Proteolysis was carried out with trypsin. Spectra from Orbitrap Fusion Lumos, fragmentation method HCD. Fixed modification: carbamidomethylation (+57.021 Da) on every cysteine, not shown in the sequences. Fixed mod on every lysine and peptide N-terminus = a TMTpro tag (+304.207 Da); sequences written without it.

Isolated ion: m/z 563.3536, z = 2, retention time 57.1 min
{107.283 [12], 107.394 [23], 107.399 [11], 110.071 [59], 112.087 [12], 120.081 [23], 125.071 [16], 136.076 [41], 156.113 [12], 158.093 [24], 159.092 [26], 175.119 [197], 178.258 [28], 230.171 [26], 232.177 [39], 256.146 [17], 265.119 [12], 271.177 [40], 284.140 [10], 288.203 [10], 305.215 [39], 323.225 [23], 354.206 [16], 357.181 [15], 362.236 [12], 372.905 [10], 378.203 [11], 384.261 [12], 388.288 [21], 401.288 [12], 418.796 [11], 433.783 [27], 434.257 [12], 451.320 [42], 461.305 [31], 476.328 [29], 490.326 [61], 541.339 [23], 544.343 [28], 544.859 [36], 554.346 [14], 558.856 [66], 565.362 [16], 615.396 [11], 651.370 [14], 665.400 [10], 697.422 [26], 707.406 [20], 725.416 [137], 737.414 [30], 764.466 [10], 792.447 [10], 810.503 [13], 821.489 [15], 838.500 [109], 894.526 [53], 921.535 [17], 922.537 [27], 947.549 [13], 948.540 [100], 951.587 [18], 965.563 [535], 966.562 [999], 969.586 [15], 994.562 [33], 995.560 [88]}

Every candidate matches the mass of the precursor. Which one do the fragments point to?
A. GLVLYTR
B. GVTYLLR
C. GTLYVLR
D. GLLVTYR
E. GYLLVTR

GVTYLLR, choice B.

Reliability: very likely
Fragment assignments:
- immonium R-NH3, 112.087
- immonium Y, 136.076
- y(1)-NH3, 158.093
- y(1), 175.119
- y(2)-NH3, 271.177
- y(2), 288.203
- intact tag, 305.215
- b(1), 362.236
- int(TYL), 378.203
- y(3)-NH3, 384.261
- y(3), 401.288
- b(2), 461.305
- b(3)-H2O, 544.343
- prec-H2O²⁺, 554.346
- y(5), 665.400
- a(4), 697.422
- b(4)-H2O, 707.406
- b(4), 725.416
- y(6), 764.466
- a(5), 810.503
- b(5), 838.500
- b(6), 951.587